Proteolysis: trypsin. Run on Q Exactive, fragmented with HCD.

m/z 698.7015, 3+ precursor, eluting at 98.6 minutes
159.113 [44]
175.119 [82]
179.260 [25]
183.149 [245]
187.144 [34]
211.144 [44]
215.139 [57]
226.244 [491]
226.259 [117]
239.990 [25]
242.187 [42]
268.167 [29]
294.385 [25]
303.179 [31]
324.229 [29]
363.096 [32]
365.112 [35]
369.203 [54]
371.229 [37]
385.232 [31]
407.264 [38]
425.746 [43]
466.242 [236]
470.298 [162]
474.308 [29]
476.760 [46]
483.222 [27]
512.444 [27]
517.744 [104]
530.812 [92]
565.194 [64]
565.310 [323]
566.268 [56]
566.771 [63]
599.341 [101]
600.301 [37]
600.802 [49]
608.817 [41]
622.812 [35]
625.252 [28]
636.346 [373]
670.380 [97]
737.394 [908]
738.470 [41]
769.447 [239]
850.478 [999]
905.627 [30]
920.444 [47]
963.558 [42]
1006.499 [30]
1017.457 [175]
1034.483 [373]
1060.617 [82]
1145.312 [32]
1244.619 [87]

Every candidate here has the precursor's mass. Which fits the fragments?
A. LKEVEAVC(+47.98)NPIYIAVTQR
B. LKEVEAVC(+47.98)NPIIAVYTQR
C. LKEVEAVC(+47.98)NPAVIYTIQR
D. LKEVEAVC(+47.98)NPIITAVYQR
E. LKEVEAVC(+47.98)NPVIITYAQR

(D)
Matched ions (b and y): 20 for A, 22 for B, 16 for C, 24 for D and 16 for E.

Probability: 0.90
Interpreted peaks:
  175.119 y1
  303.179 y2
  466.242 y3
  565.310 y4
  636.346 y5
  737.394 y6
  369.203 y6++
  850.478 y7
  425.746 y7++
  963.558 y8
  1060.617 y9
  530.812 y9++
  242.187 b2
  371.229 b3
  470.298 b4
  599.341 b5
  670.380 b6
  769.447 b7
  920.444 b8
  1034.483 b9
  517.744 b9++
  566.268 b10++
  1244.619 b11
  622.812 b11++
  1017.457 b9-NH3
  183.149 internal PI-CO
  187.144 internal IT-CO
  211.144 internal PI
  215.139 internal IT
  324.229 internal PII
  363.096 internal C(+47.98)NP
  365.112 internal VC(+47.98)N
  566.771 b10++ 13C